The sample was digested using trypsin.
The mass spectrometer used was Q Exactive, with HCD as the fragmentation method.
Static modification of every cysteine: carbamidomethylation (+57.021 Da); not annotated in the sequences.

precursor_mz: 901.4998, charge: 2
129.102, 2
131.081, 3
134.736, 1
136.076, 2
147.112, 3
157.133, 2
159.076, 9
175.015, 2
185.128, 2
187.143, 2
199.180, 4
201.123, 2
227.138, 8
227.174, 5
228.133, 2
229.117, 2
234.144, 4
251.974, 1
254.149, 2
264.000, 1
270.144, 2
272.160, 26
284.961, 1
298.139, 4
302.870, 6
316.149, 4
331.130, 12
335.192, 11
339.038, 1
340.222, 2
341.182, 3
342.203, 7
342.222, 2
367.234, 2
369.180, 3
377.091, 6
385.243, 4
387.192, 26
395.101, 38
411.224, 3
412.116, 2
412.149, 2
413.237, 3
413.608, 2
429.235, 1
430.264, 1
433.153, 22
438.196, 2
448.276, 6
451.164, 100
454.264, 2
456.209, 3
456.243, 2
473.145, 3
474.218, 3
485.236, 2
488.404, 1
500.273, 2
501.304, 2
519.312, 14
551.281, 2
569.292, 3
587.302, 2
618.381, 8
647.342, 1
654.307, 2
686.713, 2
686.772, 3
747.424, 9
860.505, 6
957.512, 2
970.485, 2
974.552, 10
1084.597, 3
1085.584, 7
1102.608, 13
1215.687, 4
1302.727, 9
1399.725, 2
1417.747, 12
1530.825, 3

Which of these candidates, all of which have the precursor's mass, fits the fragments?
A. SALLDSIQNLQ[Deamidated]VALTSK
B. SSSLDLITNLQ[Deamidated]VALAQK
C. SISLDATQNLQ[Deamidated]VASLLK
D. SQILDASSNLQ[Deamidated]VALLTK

A
b and y ions matched to peaks: 19 for A, 1 for B, 4 for C and 1 for D.

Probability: 0.99
Ions assigned: 129.102 y1-H2O, 131.081 a2, 147.112 y1, 159.076 b2, 234.144 y2, 254.149 b3-H2O, 272.160 b3, 298.139 internal LDS-H2O, 316.149 internal LDS, 335.192 y3, 342.203 internal LLD, 367.234 b4-H2O, 385.243 b4, 413.237 internal ALLD, 429.235 internal LLDS, 430.264 y4-H2O, 448.276 y4, 456.243 internal NLQ[Deamidated]V, 485.236 internal QNLQ[Deamidated], 500.273 b5, 501.304 y5-H2O, 519.312 y5, 569.292 b6-H2O, 587.302 b6, 618.381 y6, 747.424 y7, 860.505 y8, 974.552 y9, 1084.597 y10-H2O, 1085.584 y10-NH3, 1102.608 y10, 1215.687 y11, 1302.727 y12, 1417.747 y13, 1530.825 y14